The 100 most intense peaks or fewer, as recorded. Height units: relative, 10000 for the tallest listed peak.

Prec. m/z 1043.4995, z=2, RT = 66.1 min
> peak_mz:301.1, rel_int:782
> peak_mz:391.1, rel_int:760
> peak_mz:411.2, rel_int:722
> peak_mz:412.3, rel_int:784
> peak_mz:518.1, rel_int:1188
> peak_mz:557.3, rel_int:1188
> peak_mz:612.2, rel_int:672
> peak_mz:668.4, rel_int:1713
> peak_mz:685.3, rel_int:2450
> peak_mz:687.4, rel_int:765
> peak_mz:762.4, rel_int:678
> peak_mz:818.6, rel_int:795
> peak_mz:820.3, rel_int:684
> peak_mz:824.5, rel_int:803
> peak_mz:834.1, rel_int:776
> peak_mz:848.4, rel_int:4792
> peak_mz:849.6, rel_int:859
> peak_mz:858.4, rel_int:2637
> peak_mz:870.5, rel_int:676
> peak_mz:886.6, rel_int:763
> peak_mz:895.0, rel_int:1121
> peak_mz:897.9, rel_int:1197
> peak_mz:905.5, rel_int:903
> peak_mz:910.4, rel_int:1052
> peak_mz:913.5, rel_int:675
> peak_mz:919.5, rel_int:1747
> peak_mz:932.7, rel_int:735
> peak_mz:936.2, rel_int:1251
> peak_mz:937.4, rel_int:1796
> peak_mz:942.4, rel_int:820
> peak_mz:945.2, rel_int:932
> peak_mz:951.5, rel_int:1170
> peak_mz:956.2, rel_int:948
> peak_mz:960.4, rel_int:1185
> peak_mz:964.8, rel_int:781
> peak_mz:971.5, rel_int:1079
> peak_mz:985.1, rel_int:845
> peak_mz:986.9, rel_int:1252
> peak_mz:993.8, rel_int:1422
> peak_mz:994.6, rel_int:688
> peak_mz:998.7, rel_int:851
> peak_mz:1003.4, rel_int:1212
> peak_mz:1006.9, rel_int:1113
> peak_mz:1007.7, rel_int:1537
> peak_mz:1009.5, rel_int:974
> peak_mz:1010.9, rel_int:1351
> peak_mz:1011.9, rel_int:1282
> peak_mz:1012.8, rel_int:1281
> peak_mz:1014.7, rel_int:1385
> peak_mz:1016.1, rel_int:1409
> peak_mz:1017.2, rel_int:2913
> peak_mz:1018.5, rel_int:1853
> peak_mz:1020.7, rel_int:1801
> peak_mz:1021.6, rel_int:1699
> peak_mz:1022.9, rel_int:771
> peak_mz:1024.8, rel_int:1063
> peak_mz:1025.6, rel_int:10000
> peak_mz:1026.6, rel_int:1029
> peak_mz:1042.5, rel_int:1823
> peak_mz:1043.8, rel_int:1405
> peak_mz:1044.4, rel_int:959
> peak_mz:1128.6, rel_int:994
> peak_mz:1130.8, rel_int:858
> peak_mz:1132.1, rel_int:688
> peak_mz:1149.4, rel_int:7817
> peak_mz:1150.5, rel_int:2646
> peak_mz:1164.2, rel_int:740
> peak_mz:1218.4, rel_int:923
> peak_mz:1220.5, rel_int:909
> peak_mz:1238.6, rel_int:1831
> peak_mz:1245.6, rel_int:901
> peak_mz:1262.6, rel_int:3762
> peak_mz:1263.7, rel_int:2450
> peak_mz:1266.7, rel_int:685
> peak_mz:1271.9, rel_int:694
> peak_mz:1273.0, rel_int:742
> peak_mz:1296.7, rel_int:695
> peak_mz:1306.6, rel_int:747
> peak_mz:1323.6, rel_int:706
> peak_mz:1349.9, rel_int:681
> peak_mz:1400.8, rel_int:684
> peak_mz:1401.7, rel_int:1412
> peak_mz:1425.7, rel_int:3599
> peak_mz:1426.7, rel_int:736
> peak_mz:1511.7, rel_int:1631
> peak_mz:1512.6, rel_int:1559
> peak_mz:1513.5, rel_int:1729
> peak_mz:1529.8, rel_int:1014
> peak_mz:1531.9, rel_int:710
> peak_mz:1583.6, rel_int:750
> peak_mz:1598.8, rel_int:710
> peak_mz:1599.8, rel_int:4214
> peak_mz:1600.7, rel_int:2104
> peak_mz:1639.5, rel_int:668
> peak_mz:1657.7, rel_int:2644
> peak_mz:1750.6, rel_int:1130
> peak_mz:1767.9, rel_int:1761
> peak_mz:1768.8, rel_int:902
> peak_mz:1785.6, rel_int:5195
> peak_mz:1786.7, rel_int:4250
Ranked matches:
1. ASQSISSYLDWYQQQPGK: very high
Calculated mass: 2084.9803 Da
Share of listed intensity explained: 42%
Observed mass: 2084.984 Da
Order not fixed by the main ion series: A1-I5, D10-W11, P16-K18
Peak labels:
y3: 301.1
y5: 557.3
y6: 685.3
y7: 848.4
y9: 1149.4
y10: 1262.6
y11: 1425.7
y13: 1599.8
b8: 824.5
b9: 937.4
b11: 1238.6
b12: 1401.7
b13: 1529.8
b14: 1657.7
b15: 1785.6
y4-H2O: 411.2
y4-NH3: 412.3
y6-NH3: 668.4
b9-H2O: 919.5
b11-H2O: 1220.5
b13-H2O: 1511.7
y7 M+1: 849.6
y9 M+1: 1150.5
y10 M+1: 1263.7
y11 M+1: 1426.7
y13 M+1: 1600.7
b15 M+1: 1786.7

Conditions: Cleaved with trypsin. The measurements used LTQ Orbitrap Velos as the mass spectrometer and CID for fragmentation. Low-resolution MS/MS; allow 0.5 m/z on fragment masses.